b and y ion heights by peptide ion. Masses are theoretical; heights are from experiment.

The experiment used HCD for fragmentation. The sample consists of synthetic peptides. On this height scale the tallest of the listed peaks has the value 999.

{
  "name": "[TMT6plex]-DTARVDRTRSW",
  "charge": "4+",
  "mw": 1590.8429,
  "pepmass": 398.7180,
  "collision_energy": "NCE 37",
  "Mz": [205.097, 292.129, 337.195, 345.197, 348.531, 353.193, 382.214, 410.707, 416.558, 434.248, 444.243, 446.245, 460.241, 463.258, 517.282, 522.293, 549.278, 572.817],
  "RelativeIntensity": [90, 79, 236, 999, 112, 225, 157, 79, 180, 45, 427, 606, 180, 180, 168, 45, 135, 67],
  "assignment": ["y1", "y2", "b4^2", "b1", "b7^3", "y5^2", "b8^3", "y6^2", "y10^3", "b9^3", "b6^2", "b2", "y7^2", "b10^3", "b3", "b7^2", "y4", "b8^2"]
}

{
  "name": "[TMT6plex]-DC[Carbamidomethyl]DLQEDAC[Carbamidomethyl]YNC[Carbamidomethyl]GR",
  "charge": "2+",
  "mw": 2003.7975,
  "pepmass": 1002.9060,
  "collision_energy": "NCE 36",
  "Mz": [175.119, 345.197, 392.171, 620.255, 669.277, 733.339, 829.308, 861.397, 900.345, 990.440, 1015.372, 1105.467, 1144.415, 1176.504, 1272.473, 1336.535, 1385.557, 1660.615],
  "RelativeIntensity": [86, 300, 57, 999, 71, 285, 57, 285, 999, 200, 257, 628, 185, 171, 71, 86, 514, 185],
  "assignment": ["y1", "b1", "y3", "b3", "y5", "b4", "y6", "b5", "y7", "b6", "y8", "b7", "y9", "b8", "y10", "b9", "y11", "y13"]
}

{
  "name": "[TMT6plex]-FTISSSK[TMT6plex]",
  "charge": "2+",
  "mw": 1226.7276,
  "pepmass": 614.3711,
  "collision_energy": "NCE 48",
  "Mz": [376.276, 377.239, 463.308, 478.286, 550.340, 591.370, 637.372, 678.402, 750.456, 765.434, 851.504],
  "RelativeIntensity": [619, 999, 240, 829, 240, 200, 340, 150, 80, 30, 70],
  "assignment": ["y1", "b1", "y2", "b2", "y3", "b3", "y4", "b4", "y5", "b5", "y6"]
}

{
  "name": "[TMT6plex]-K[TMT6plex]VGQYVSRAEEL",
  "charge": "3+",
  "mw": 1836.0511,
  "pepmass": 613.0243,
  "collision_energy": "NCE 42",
  "Mz": [132.102, 261.145, 294.218, 343.752, 372.263, 436.292, 461.224, 517.824, 567.358, 587.428, 610.874, 617.325, 704.357, 743.518, 803.426, 871.577, 966.489, 1034.640, 1094.548, 1151.569, 1250.638],
  "RelativeIntensity": [200, 20, 480, 160, 280, 999, 10, 979, 509, 140, 290, 50, 180, 40, 130, 50, 150, 50, 50, 190, 190],
  "assignment": ["y1", "y2", "b1^2", "b2^2", "b3^2", "b4^2", "y4", "b5^2", "b6^2", "b1", "b7^2", "y5", "y6", "b3", "y7", "b4", "y8", "b5", "y9", "y10", "y11"]
}

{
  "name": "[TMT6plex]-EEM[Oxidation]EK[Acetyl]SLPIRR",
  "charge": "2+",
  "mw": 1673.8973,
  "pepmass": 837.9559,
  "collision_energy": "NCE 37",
  "Mz": [175.119, 331.220, 359.213, 456.293, 488.255, 520.814, 541.357, 654.441, 741.473, 750.900, 911.578, 934.439, 1021.471, 1040.621, 1134.555, 1500.793],
  "RelativeIntensity": [999, 200, 230, 30, 220, 20, 70, 40, 40, 40, 50, 10, 30, 30, 30, 10],
  "assignment": ["y1", "y2", "b1", "y7^2", "b2", "y8^2", "y4", "y5", "y6", "b10^2", "y7", "b5", "b6", "y8", "b7", "b10"]
}

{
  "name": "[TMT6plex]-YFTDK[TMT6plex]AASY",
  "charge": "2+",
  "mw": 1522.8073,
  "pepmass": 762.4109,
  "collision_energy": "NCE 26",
  "Mz": [182.081, 269.113, 393.234, 540.302, 557.321, 592.839, 628.358, 641.350, 671.874, 756.377, 768.445, 883.472, 984.520, 1113.635, 1131.588, 1255.709],
  "RelativeIntensity": [10, 20, 330, 150, 210, 470, 999, 70, 759, 799, 759, 80, 160, 10, 300, 10],
  "assignment": ["y1", "y2", "b1", "b2", "b5^2", "b6^2", "b7^2", "b3", "b8^2", "b4", "y5", "y6", "y7", "b5", "y8", "b7"]
}

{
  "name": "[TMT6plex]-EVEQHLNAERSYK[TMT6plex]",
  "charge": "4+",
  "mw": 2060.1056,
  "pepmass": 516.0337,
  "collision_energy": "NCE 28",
  "Mz": [426.724, 449.584, 483.266, 491.780, 492.270, 548.801, 587.324, 605.343, 673.873, 715.382],
  "RelativeIntensity": [444, 222, 111, 111, 222, 999, 333, 777, 222, 333],
  "assignment": ["b5^2", "y9^3", "b6^2", "y6^2", "y10^3", "y7^2", "b3", "y8^2", "y9^2", "b4"]
}

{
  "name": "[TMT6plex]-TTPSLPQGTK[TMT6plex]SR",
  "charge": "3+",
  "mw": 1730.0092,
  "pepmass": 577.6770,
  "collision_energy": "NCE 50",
  "Mz": [175.119, 262.151, 331.218, 389.243, 432.266, 501.798, 529.318, 558.340, 616.350, 650.383, 729.434, 777.478, 905.537, 1002.589, 1202.705, 1299.758],
  "RelativeIntensity": [999, 70, 460, 40, 639, 80, 20, 80, 380, 30, 80, 70, 40, 210, 40, 40],
  "assignment": ["y1", "y2", "b1", "y5^2", "b2", "y7^2", "b3", "y8^2", "b4", "y10^2", "b5", "y5", "y6", "y7", "y9", "y10"]
}

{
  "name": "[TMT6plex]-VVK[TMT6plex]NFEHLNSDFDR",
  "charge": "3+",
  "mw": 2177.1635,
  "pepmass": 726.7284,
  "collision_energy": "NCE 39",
  "Mz": [175.119, 329.239, 393.286, 428.307, 437.214, 450.308, 523.842, 588.363, 639.273, 656.893, 713.435, 753.316, 770.456, 866.400, 871.486, 925.473, 1002.533, 1003.459, 1393.613],
  "RelativeIntensity": [999, 291, 54, 145, 436, 127, 127, 545, 91, 309, 54, 145, 73, 164, 91, 91, 109, 145, 54],
  "assignment": ["y1", "b1", "b3^2", "b2", "y3", "b4^2", "b5^2", "b6^2", "y5", "b7^2", "b8^2", "y6", "b9^2", "y7", "b11^2", "y13^2", "b13^2", "y8", "y11"]
}

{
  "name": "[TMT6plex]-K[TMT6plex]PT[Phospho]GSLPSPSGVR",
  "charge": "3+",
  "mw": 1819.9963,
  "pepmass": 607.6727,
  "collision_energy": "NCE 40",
  "Mz": [175.119, 258.150, 294.218, 342.744, 350.193, 515.294, 587.428, 602.326, 699.378, 812.462, 899.495, 922.516, 956.516],
  "RelativeIntensity": [589, 60, 769, 50, 110, 360, 390, 180, 999, 130, 60, 40, 240],
  "assignment": ["y1", "y5^2", "b1^2", "b2^2", "y7^2", "y5", "b1", "y6", "y7", "y8", "y9", "b4", "y10"]
}

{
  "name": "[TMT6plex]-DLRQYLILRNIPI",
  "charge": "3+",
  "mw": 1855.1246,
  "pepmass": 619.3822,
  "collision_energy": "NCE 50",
  "Mz": [132.102, 229.155, 307.695, 345.197, 371.724, 453.256, 458.281, 509.798, 566.340, 612.383, 614.382, 622.882, 699.933, 700.932, 742.441, 756.475, 838.551, 905.504, 951.635, 1018.588, 1131.672, 1242.757, 1244.756],
  "RelativeIntensity": [10, 829, 260, 999, 140, 370, 250, 509, 300, 60, 130, 90, 40, 10, 20, 30, 70, 20, 30, 60, 30, 20, 20],
  "assignment": ["y1", "y2", "b3^2", "b1", "b4^2", "b5^2", "b2", "b6^2", "b7^2", "y5", "b3", "b8^2", "y11^2", "b9^2", "b4", "y12^2", "y7", "b5", "y8", "b6", "b7", "y10", "b8"]
}